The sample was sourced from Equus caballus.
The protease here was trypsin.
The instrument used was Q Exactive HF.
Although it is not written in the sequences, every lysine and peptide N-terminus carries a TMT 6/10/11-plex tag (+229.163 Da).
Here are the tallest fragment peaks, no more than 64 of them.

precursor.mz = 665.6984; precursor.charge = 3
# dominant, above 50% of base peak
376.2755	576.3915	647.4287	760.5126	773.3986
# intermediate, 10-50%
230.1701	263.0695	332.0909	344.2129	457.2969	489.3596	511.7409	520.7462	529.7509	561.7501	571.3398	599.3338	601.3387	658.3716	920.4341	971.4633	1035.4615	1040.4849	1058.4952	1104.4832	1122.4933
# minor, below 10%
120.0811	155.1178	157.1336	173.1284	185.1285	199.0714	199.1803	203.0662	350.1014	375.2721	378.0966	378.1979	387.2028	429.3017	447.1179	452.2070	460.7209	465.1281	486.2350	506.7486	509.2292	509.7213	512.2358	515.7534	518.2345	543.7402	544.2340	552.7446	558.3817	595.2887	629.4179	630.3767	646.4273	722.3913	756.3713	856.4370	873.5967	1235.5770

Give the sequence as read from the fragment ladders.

The neutral mass calculated from the precursor m/z 665.6984 and charge 3+ is 1994.073 Da.

The y ions, taken from the C-terminus, build up from water plus a proton (19.018):
y1 376.2755: +357.2577 = K(+229.16)
y2 489.3596: +113.0841 = L/I
y3 576.3915: +87.0319 = S
y4 647.4287: +71.0372 = A
y5 760.5126: +113.0839 = L/I
y6 873.5967: +113.0841 = L/I
What is left from the last y ion to MH+: 1121.48 = a gap, not read here

b series, N-terminal end first, starting from the mass of a proton (1.007):
b1 344.2129: +343.2056 = N with the terminal +229.16
b2 457.2969: +113.0840 = L/I
b3 571.3398: +114.0429 = N
b4 658.3716: +87.0318 = S
b5 773.3986: +115.0270 = D
b6 920.4341: +147.0355 = M(+15.99)
b7 1035.4615: +115.0274 = D
b8 1122.4933: +87.0318 = S
b9 1235.5770: +113.0837 = L/I

The peptide that matches is NLNSDM(ox)DSILASLK, with a calculated mass of 1994.076 Da. The mass differences alone cannot distinguish L from I.

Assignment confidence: very strong
Fragment matches: internal LA-CO = 157.1336, internal LA = 185.1285, internal SD = 203.0662, intact tag = 230.1701, internal DM(ox) = 263.0695, internal SDM(ox)-H2O = 332.0909, b_1 = 344.2129, internal SDM(ox) = 350.1014, y_1 = 376.2755, internal DM(ox)D = 378.0966, a_2 = 429.3017, b_2 = 457.2969, internal SDM(ox)D = 465.1281, y_2 = 489.3596, y_3-H2O = 558.3817, b_3 = 571.3398, y_3 = 576.3915, y_4-H2O = 629.4179, a_4 = 630.3767, y_4 = 647.4287, b_4 = 658.3716, b_5-NH3 = 756.3713, y_5 = 760.5126, b_5 = 773.3986, b_6-CH4SO = 856.4370, y_6 = 873.5967, b_6 = 920.4341, b_7-CH4SO = 971.4633, b_7 = 1035.4615, b_8-CH4SO = 1058.4952, b_8-H2O = 1104.4832, b_8 = 1122.4933, b_9 = 1235.5770